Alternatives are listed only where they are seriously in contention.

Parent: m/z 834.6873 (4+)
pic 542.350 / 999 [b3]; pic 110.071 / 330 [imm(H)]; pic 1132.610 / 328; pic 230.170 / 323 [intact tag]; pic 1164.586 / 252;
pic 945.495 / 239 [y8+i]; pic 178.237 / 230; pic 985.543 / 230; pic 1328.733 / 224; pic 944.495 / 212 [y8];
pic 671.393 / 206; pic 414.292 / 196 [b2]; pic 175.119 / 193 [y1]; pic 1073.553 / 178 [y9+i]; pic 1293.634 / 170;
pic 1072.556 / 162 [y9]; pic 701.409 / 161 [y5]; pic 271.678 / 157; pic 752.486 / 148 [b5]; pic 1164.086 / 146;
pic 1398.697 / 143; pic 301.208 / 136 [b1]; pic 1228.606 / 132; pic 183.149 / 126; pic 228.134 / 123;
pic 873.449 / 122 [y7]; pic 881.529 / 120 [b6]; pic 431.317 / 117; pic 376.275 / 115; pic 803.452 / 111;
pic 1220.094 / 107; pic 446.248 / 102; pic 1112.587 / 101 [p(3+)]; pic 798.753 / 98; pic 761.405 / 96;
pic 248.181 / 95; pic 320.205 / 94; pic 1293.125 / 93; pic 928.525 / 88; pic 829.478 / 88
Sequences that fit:
#1 [TMT6plex]-ALQPLEEGEEEEK[TMT6plex]VSHQAGDNWLIR (probable, 90%)
Molecular formula: C140[13C]8H233N37[15N]2O48
Calculated mass: 3334.7199 Da
Mass error: +0.0 ppm
Explained intensity: 50%
Organism: Felis catus
Order not fixed by the main ion series: P4-L5, E7-H16, G19-D20, N21-I24

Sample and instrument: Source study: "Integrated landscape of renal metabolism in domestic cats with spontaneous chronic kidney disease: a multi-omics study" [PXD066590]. This one is from Felis catus. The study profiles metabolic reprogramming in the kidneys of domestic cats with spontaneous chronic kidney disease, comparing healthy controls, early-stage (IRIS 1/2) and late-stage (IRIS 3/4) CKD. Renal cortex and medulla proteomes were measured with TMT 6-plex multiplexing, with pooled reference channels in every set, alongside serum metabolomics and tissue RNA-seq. For digestion, trypsin was used. What were the spectra measured on? Orbitrap Fusion Lumos.